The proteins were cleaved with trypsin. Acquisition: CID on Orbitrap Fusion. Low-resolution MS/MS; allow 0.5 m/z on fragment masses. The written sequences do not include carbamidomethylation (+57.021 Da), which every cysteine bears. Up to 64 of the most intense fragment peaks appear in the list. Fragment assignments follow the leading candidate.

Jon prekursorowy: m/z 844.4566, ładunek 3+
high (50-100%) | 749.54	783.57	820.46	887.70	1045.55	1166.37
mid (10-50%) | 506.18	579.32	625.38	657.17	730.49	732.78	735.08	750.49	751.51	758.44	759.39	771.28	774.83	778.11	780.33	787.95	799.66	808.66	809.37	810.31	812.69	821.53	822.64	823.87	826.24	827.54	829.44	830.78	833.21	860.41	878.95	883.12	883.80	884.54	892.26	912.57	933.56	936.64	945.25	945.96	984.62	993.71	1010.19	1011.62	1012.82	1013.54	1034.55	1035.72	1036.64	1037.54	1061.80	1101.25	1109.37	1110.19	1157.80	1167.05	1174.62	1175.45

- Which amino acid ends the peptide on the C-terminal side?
  The residue is lysine (K).

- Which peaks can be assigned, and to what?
  749.54 -> y7 or b13++, 887.70 -> y16++, 1166.37 -> y21++, 820.46 -> y8, 778.11 -> y21+++, 1034.55 -> y10, 945.25 -> y17++, 758.44 -> b7, 883.12 -> b16-H2O++, 892.26 -> b16++, 1012.82 -> b19++, 821.53 -> y8 isotope, 759.39 -> b7 isotope, 625.38 -> b6-H2O, 579.32 -> y5, 1035.72 -> y10 isotope, 933.56 -> y9

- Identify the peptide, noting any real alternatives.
    TVIESLDPQTRQETLAGLAVMMK (99%)

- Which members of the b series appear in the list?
  b7, b16 and b19.

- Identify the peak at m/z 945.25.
  The ion at m/z 945.25 is y17++, corresponding to the last 17 residues (DPQTRQETLAGLAVMMK), charge 2+.